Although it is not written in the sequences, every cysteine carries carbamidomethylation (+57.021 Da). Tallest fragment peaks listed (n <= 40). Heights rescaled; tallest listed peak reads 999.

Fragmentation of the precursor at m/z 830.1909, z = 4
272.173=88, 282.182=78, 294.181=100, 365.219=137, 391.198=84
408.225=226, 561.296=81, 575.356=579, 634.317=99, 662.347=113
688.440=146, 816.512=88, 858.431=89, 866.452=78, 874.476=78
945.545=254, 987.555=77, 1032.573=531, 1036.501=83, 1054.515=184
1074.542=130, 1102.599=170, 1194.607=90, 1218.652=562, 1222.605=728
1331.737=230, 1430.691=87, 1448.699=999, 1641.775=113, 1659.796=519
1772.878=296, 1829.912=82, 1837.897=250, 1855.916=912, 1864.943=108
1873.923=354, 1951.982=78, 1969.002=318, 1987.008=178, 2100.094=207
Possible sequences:
* YLHTLHTMGPAPEPNLTILWSEQLPIAFK | high
Mods: none
Theoretical neutral mass: 3316.7318 Da
Precursor error: +0.8 ppm
Explained intensity: 81%
Measured neutral mass: 3316.734 Da
Ions assigned:
272.173=88 [?], 282.182=78 [int(PIA)], 294.181=100 [y2], 365.219=137 [y3], 391.198=84 [?]
408.225=226 [?], 561.296=81 [?], 575.356=579 [y5], 634.317=99 [?], 662.347=113 [?]
688.440=146 [y6], 816.512=88 [?], 858.431=89 [?], 866.452=78 [b7], 874.476=78 [?]
945.545=254 [y8], 987.555=77 [?], 1032.573=531 [y9], 1036.501=83 [b9-H2O], 1054.515=184 [b9]
1074.542=130 [?], 1102.599=170 [?], 1194.607=90 [a11], 1218.652=562 [y10], 1222.605=728 [b11]
1331.737=230 [y11], 1430.691=87 [b13-H2O], 1448.699=999 [b13], 1641.775=113 [b15-H2O], 1659.796=519 [b15]
1772.878=296 [b16], 1829.912=82 [?], 1837.897=250 [?], 1855.916=912 [b17-H2O], 1864.943=108 [?]
1873.923=354 [b17], 1951.982=78 [?], 1969.002=318 [b18-H2O], 1987.008=178 [b18], 2100.094=207 [b19]

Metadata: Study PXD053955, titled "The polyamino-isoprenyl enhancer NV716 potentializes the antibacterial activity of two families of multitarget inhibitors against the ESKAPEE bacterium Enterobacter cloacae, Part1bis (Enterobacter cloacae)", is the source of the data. Species sampled: Enterobacter cloacae. Sample details: strain: ATCC 23355; material: cell lysate; extract: streptavidin enrichment of click-labelled proteins. Protease for the digest: trypsin. The data come from Q Exactive Plus. Processing: isotope clusters collapsed and converted to charge 1; other peaks left as measured.